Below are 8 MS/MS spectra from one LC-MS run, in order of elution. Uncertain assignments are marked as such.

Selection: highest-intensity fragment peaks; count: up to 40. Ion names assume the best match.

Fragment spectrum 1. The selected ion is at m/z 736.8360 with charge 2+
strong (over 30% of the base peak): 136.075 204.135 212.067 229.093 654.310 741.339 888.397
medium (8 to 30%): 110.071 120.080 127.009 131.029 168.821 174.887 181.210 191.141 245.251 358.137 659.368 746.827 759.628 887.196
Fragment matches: 204.135 is y1 +K[Carbamidomethyl] | 654.310 is y5 | 741.339 is y6 +S | 888.397 is y7 +F | 229.093 is b2 +NN | 358.137 is b3 +E | 212.067 is b2-NH3 | 120.080 is F immonium | 136.075 is Y immonium
ID: NNENLFSGETYK[Carbamidomethyl]
Confidence in the match: long shot, 25%
Competing matches: NNENLFSGE[Carbamidomethyl]TYK (long shot, 15%)
Too few site-determining ions to place the modification firmly.
Measured neutral mass: 1471.657 Da

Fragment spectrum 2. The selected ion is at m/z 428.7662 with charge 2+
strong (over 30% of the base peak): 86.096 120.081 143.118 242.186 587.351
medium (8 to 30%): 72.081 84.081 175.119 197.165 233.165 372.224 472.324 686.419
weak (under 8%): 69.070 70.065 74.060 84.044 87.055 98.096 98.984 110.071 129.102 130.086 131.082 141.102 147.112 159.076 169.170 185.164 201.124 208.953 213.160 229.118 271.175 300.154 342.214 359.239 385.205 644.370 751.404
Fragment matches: 175.119 is y1 +R | 359.239 is y3 +AI | 472.324 is y4 +I | 587.351 is y5 +D | 686.419 is y6 +V | 385.205 is b3 +[Carbamidomethyl]-LVD | 271.175 is y2-NH3 | 342.214 is y3-NH3 | 143.118 is a1 | 242.186 is a2 | 201.124 is internal DI-CO | 229.118 is internal DI | 300.154 is internal DIA | 72.081 is V immonium | 86.096 is L/I immonium
ID: [Carbamidomethyl]-LVDIAIR
Confidence in the match: likely, 75%
Measured neutral mass: 855.518 Da

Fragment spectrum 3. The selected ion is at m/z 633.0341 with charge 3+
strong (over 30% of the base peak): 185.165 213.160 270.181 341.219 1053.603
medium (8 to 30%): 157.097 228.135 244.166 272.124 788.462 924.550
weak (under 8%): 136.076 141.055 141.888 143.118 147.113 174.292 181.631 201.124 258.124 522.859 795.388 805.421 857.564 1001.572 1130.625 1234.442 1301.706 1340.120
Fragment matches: 147.113 is y1 +K | 788.462 is y6 | 1001.572 is y8 +NV | 1301.706 is y11 +TAQ | 157.097 is b2 +GV | 270.181 is b3 +L
ID: GVLVVQTAQNVTK[Carbamidomethyl]NQLK
Confidence in the match: long shot, 35%
Measured neutral mass: 1896.080 Da

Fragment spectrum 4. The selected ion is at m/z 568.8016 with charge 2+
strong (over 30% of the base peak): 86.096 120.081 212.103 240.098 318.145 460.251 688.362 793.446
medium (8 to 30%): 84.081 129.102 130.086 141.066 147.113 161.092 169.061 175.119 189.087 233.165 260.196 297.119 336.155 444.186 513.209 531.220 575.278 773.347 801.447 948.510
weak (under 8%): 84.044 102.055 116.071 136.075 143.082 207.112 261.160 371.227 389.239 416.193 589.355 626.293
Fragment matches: 175.119 is y1 +R | 460.251 is y4 +GVE | 575.278 is y5 +N[Deamidated] | 688.362 is y6 +I | 801.447 is y7 +I | 948.510 is y8 +F | 189.087 is b2 +TS | 336.155 is b3 +F | 318.145 is b3-H2O | 161.092 is a2 | 233.165 is internal FI-CO | 261.160 is internal FI | 84.044 is E-H2O immonium | 86.096 is L/I immonium | 102.055 is E immonium | 120.081 is F immonium
ID: TSFIIN[Deamidated]GVER
Confidence in the match: near certain, 99%
Elemental formula: C50H81N13O17
Monoisotopic mass: 1135.5873 Da
Share of listed intensity explained: 54%
Protein's organism: Helicobacter pylori
Measured neutral mass: 1135.589 Da
Order taken from the database: T1-S2, G7-E9

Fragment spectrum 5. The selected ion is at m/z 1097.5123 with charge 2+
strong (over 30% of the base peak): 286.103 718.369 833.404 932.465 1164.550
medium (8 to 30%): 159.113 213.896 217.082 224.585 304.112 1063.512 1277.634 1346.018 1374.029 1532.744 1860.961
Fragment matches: 718.369 is y7 | 833.404 is y8 +N[Deamidated] | 932.465 is y9 +V | 1063.512 is y10 +M | 1164.550 is y11 +T | 1277.634 is y12 +L | 1532.744 is y15 +PSA | 217.082 is b2 +TD | 304.112 is b3 +S | 286.103 is b3-H2O
ID: TDSVSDGPSALTMVN[Deamidated]GGQDLTK
Confidence in the match: very likely, 90%
Elemental formula: C89H148N24O38S
Monoisotopic mass: 2193.0107 Da
Share of listed intensity explained: 84%
Protein's organism: Helicobacter pylori
Measured neutral mass: 2193.010 Da
Order taken from the database: T1-D2, V4-G7, P8-A10, G16-K22

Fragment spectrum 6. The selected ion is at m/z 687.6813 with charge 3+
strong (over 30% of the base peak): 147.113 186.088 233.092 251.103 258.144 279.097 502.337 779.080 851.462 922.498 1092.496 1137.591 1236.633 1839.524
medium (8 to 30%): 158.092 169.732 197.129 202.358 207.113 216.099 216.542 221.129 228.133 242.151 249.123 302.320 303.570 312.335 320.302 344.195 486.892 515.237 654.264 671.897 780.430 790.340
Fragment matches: 147.113 is y1 +K | 502.337 is y4 +K[Carbamidomethyl]GI | 780.430 is y6 +YD | 851.462 is y7 +A | 922.498 is y8 +A | 1137.591 is y10 +SQ | 279.097 is b2 +YD | 251.103 is a2
ID: YDANITFVSQAAYDK[Carbamidomethyl]GIK
Confidence in the match: long shot, 35%
Measured neutral mass: 2060.022 Da

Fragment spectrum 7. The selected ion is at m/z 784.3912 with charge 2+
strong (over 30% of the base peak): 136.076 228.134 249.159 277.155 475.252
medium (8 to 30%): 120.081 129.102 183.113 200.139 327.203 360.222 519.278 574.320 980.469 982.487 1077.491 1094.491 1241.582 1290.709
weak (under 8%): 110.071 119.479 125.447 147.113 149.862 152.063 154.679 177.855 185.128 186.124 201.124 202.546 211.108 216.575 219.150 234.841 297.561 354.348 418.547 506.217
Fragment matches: 147.113 is y1 +K | 360.222 is y3 +NV | 475.252 is y4 +N[Deamidated] | 574.320 is y5 +V | 980.469 is y9 | 1241.582 is y11 +FN | 228.134 is b2 +LN | 327.203 is b3 +V | 129.102 is y1-H2O | 1077.491 is y10-NH3 | 211.108 is b2-NH3 | 200.139 is a2 | 120.081 is F immonium
ID: LNVFNGFSDVN[Deamidated]NVK
Confidence in the match: very likely, 95%
Elemental formula: C70H106N18O23
Monoisotopic mass: 1566.7678 Da
Share of listed intensity explained: 50%
Measured neutral mass: 1566.768 Da
Order taken from the database: L1-N2, F4-N5, G6-D9, N12-V13

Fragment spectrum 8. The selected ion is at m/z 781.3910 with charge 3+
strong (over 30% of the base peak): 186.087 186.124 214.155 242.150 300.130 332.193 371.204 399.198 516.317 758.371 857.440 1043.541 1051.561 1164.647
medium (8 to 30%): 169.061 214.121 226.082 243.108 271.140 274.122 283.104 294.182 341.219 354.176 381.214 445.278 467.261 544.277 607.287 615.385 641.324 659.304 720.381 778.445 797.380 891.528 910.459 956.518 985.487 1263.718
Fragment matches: 294.182 is y2 +FK | 381.214 is y3 +S | 544.277 is y4 +Y | 659.304 is y5 +D | 758.371 is y6 +V | 857.440 is y7 +V | 956.518 is y8 +V | 1043.541 is y9 +S | 242.150 is b2 +[Carbamidomethyl]-AL | 341.219 is b3 +V | 641.324 is b6 +GQD | 797.380 is b8-H2O | 910.459 is b9-H2O | 214.155 is a2
ID: [Carbamidomethyl]-ALVGQDSSLENQSVVVDYSFK
Confidence in the match: likely, 70%
Measured neutral mass: 2341.151 Da

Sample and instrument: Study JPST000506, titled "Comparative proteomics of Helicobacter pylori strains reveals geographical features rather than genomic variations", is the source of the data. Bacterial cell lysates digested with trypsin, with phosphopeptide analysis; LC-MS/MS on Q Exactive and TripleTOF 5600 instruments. Sample conditions: organism: Helicobacter pylori. enzyme=trypsin.